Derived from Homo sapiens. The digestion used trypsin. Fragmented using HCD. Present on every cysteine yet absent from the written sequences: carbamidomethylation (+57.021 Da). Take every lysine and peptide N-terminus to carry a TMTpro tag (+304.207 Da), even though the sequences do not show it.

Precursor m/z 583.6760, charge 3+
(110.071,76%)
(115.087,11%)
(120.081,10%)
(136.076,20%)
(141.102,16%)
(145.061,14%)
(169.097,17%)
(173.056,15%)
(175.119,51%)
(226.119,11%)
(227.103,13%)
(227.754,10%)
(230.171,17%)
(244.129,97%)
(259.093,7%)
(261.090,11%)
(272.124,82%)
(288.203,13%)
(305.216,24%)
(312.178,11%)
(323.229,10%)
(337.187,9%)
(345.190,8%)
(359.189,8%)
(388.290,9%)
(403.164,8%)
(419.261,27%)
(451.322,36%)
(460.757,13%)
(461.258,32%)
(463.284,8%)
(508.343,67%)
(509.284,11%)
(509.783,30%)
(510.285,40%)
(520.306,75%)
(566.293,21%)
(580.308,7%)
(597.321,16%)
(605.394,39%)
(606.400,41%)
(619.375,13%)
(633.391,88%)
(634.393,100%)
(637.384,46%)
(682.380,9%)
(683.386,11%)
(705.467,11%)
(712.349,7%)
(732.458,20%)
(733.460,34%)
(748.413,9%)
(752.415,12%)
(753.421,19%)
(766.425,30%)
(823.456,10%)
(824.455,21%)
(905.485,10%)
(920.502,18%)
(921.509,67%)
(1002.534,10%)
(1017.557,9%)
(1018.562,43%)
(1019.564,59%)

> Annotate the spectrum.
175.119 y1 +R | 312.178 y2 +H | 752.415 y6 | 823.456 y7 +A | 920.502 y8 +P | 460.757 y8^2+ | 1017.557 y9 +P | 509.284 y9^2+ | 463.284 b2 +TG | 520.306 b3 +G | 633.391 b4 +I | 732.458 b5 +V | 605.394 a4 | 337.187 int PPAA | 110.071 H immonium | 305.216 tag ion

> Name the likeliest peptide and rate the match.
TGGIVPPAAQQLHR
Assignment confidence: 0.99

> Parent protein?
tRNA N6-adenosine threonylcarbamoyltransferase, mitochondrial (OSGEPL1, Q9H4B0), residues 75 to 88.

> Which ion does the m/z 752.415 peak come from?
m/z 752.415 is y6: the last 6 residues (AQQLHR), charge 1+.

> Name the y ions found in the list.
y1, y2, y6, y7, y8 and y9.